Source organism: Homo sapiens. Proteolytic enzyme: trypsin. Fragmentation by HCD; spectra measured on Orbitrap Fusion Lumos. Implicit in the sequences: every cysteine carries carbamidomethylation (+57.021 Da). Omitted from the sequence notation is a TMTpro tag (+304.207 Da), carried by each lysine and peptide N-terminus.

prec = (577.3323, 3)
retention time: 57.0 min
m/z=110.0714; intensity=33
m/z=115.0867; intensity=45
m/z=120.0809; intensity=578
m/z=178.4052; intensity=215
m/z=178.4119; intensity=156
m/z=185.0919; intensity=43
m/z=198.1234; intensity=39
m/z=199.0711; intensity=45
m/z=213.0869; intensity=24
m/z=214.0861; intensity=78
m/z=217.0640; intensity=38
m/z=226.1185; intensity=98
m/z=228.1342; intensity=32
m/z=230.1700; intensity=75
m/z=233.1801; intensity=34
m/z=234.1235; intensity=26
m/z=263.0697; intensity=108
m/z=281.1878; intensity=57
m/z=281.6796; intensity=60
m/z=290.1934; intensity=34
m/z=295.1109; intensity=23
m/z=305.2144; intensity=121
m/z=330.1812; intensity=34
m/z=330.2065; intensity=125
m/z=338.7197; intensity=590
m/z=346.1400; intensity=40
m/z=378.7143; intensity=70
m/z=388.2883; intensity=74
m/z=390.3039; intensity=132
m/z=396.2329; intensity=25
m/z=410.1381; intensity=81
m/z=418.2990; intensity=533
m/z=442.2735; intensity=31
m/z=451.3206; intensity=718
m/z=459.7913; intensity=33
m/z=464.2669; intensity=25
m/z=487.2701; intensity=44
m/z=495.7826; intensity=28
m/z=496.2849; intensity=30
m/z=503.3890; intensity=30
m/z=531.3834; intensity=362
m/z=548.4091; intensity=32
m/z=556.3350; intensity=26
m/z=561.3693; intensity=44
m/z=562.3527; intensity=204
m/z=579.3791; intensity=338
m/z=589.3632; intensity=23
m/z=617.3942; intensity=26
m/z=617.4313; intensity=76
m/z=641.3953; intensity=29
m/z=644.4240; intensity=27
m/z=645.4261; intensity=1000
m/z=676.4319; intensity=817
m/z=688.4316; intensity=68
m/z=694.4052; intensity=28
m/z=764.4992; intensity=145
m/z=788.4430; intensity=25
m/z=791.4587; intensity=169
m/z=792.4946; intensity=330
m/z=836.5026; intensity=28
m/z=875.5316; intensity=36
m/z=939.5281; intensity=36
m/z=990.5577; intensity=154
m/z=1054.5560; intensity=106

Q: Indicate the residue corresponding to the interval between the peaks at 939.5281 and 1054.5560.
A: A gap of 115.0279 fits aspartate (D), residue mass 115.0269.

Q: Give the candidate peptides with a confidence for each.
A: LLNFM(+15.99)DPQK
P(correct): 99%

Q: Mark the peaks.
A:
120.0809	Imm-F
185.0919	int(DP-CO)
198.1234	int(PQ-CO)
213.0869	int(DP)
226.1185	int(PQ)
228.1342	int(LN)
263.0697	int(M(+15.99)D)
281.6796	y2-NH3 2+
290.1934	y2 2+
295.1109	int(FM(+15.99))
305.2144	intact tag
330.2065	y3-NH3 2+
338.7197	y3 2+
390.3039	a1
396.2329	y4 2+
410.1381	int(FM(+15.99)D)
418.2990	b1
451.3206	y1
503.3890	a2
531.3834	b2
561.3693	y2-H2O
562.3527	y2-NH3
579.3791	y2
617.4313	a3
645.4261	b3
676.4319	y3
764.4992	a4
791.4587	y4
792.4946	b4
875.5316	b5-CH4SO
939.5281	b5
990.5577	b6-CH4SO
1054.5560	b6

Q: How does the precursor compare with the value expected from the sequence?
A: The computed m/z is 577.3316; the error is therefore +1.2 ppm.

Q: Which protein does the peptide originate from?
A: Alpha-ketoglutarate-dependent dioxygenase FTO (FTO, Q9C0B1), residues 203 to 211.

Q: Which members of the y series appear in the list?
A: y1, y2, y3 and y4.

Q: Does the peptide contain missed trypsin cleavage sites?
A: None were missed.